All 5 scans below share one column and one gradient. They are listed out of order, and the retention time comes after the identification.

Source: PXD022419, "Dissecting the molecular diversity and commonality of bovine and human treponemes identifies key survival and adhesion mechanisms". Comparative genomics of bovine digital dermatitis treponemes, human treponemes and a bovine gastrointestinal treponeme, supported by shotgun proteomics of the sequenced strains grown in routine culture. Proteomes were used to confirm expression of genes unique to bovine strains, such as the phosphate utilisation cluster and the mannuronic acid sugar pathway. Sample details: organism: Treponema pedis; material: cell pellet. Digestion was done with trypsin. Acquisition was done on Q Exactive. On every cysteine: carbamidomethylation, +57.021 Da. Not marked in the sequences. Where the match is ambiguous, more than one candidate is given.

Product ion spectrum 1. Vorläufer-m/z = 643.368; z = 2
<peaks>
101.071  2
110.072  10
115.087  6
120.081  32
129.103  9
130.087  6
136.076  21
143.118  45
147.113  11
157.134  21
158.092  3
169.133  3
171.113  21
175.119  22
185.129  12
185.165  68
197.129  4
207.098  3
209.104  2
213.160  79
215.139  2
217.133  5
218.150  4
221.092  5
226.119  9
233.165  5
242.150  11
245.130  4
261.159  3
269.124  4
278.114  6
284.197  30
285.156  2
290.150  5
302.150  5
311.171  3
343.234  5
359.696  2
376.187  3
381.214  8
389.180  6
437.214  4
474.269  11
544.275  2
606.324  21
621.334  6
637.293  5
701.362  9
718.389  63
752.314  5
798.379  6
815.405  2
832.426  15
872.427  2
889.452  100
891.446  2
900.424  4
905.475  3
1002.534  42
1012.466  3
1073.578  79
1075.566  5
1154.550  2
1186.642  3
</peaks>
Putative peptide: VLAIGNPFGLER
P(correct): 0.98
Other possibilities: none
Peak labels: 889.452 is y8, 213.160 is b2, 1073.578 is y10, 185.165 is a2, 718.389 is y6, 1002.534 is y9, 120.081 is immonium F, 284.197 is b3, 175.119 is y1, 157.134 is int. LA-CO, 832.426 is y7, 185.129 is int. LA, 474.269 is y4, 701.362 is y6-NH3, 621.334 is y5, 302.150 is int. PFG, 217.133 is int. PF-CO, 245.130 is int. PF, 269.124 is int. GNP, 1186.642 is y11, 158.092 is y1-NH3, 872.427 is y8-NH3, 544.275 is int. PFGLE, 359.696 is y6^2, 285.156 is int. IGN, 815.405 is y7-NH3
Probable co-eluting peptide: GIAAFIDAEHALDPQYAK (3+), giving 147.113 is y1, 171.113 is b2, 218.150 is y2, 242.150 is b3, 381.214 is y3, 606.324 is y5, 905.475 is y8
Retention time: 56.9 min

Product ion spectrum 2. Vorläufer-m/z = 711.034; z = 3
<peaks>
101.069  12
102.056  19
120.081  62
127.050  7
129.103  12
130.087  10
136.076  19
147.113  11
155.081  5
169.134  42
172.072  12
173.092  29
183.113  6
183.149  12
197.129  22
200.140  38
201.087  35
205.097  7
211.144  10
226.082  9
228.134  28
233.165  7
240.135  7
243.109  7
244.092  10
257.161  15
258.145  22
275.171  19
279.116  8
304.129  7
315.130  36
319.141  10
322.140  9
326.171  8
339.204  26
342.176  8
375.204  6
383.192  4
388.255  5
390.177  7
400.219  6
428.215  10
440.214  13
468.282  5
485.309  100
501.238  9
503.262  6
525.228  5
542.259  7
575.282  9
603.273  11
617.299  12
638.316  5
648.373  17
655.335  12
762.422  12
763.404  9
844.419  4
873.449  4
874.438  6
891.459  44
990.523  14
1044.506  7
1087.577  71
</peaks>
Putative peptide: AENINLFGNAPVENYPLQK
P(correct): 0.99
Other possibilities: none
Peak labels: 485.309 is y4, 1087.577 is y9, 120.081 is immonium F, 891.459 is y7, 169.134 is int. PV-CO, 200.140 is int. NI-CO, 315.130 is b3, 201.087 is b2, 173.092 is a2, 228.134 is int. NI, 339.204 is int. PLQ, 258.145 is y2-NH3, 197.129 is int. PV, 136.076 is immonium Y, 102.056 is immonium E, 275.171 is y2, 648.373 is y5, 257.161 is y2-H2O, 990.523 is y8, 440.214 is int. PVEN, 762.422 is y6, 183.149 is int. PL-CO, 655.335 is b6, 129.103 is y1-H2O, 172.072 is int. GN, 147.113 is y1, 603.273 is int. PVENY, 319.141 is int. FGN, 130.087 is y1-NH3, 211.144 is int. PL, 428.215 is b4, 244.092 is int. EN, 226.082 is int. EN-H2O, 326.171 is int. PVE, 342.176 is int. NIN, 390.177 is int. FGNA, 1044.506 is b10, 205.097 is int. FG, 542.259 is b5, 243.109 is int. GNA, 400.219 is a4, 375.204 is int. NLF, 874.438 is y7-NH3, 638.316 is b6-NH3, 525.228 is b5-NH3, 468.282 is y4-NH3, 388.255 is y3, 873.449 is y7-H2O
Retention time: 56.5 min

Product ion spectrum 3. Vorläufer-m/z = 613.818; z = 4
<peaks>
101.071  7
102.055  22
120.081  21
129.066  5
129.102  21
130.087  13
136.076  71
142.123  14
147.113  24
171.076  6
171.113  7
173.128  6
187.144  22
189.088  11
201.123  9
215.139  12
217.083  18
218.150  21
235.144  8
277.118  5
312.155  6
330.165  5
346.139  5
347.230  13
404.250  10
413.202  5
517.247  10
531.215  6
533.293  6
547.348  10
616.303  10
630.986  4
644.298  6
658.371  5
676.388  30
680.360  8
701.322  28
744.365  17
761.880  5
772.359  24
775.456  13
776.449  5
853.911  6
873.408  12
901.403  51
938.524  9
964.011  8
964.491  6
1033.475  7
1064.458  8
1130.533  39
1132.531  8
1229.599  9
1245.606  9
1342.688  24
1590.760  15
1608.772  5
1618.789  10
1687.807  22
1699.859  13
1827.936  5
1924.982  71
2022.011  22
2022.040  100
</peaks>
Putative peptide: ITDTPPQSGHRPSADVLFESVAK
P(correct): 0.99
Other possibilities: none
Peak labels: 2022.040 is y19, 1924.982 is y18, 147.113 is y1, 772.359 is b15-NH3^2, 187.144 is a2, 102.055 is immonium E, 218.150 is y2, 129.102 is y1-H2O, 120.081 is immonium F, 130.087 is y1-NH3, 215.139 is b2, 404.250 is y4, 201.123 is y2-NH3, 680.360 is y6, 101.071 is immonium Q, 312.155 is b3-H2O, 533.293 is y5, 1827.936 is y17, 413.202 is b4-H2O, 330.165 is b3
Retention time: 44.5 min

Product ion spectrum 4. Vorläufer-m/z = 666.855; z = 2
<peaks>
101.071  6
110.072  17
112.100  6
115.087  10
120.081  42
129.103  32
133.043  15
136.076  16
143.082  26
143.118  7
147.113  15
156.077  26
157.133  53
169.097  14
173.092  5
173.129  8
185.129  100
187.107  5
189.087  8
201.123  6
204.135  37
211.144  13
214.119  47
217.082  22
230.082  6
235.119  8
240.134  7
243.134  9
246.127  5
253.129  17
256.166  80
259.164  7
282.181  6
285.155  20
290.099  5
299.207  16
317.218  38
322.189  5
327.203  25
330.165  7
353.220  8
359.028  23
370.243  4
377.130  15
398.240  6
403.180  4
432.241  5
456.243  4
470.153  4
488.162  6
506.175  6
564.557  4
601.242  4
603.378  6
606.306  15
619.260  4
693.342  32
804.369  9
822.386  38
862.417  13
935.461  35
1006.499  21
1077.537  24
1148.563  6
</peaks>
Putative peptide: LAAAALESSSDIGK
P(correct): 0.99
Other possibilities: none
Peak labels: 185.129 is b2, 256.166 is b3, 157.133 is a2, 214.119 is int. AAA, 317.218 is y3, 822.386 is y8, 204.135 is y2, 935.461 is y9, 693.342 is y7, 129.103 is y1-H2O, 143.082 is int. AA, 327.203 is b4, 1077.537 is y11, 217.082 is int. ES, 1006.499 is y10, 285.155 is int. AAAA, 299.207 is y3-H2O, 377.130 is int. SSSD, 147.113 is y1, 606.306 is y6, 115.087 is int. AA-CO, 243.134 is int. LE, 804.369 is y8-H2O, 189.087 is int. ES-CO, 330.165 is int. LES, 398.240 is b5, 1148.563 is y12, 187.107 is y2-NH3, 290.099 is int. SSD, 432.241 is y4, 403.180 is y8-NH3^2, 370.243 is a5
Retention time: 36.2 min

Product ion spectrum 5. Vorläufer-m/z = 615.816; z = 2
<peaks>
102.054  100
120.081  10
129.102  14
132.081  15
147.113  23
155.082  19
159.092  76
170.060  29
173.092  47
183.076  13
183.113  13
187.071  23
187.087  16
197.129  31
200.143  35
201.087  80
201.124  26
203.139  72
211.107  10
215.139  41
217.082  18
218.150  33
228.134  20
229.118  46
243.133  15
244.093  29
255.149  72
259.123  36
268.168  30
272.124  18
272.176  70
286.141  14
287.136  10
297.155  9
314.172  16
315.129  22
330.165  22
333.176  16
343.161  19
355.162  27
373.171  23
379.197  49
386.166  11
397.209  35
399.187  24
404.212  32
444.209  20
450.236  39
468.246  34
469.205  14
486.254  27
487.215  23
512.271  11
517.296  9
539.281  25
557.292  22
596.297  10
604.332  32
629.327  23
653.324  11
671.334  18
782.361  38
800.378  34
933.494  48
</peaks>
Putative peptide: EAITAAGGEVEIA
P(correct): 0.99
Other possibilities: none
Peak labels: 102.054 is a1, 201.087 is b2, 203.139 is y2, 173.092 is a2, 782.361 is b9-H2O, 397.209 is b4-H2O, 800.378 is b9, 468.246 is b5-H2O, 244.093 is int. GGE, 486.254 is b5, 539.281 is b6-H2O, 315.129 is int. AGGE, 557.292 is b6, 343.161 is int. GGEV, 671.334 is b8, 314.172 is b3, 286.141 is int. GEV, 183.076 is b2-H2O, 653.324 is b8-H2O, 596.297 is b7-H2O
Retention time: 49.9 min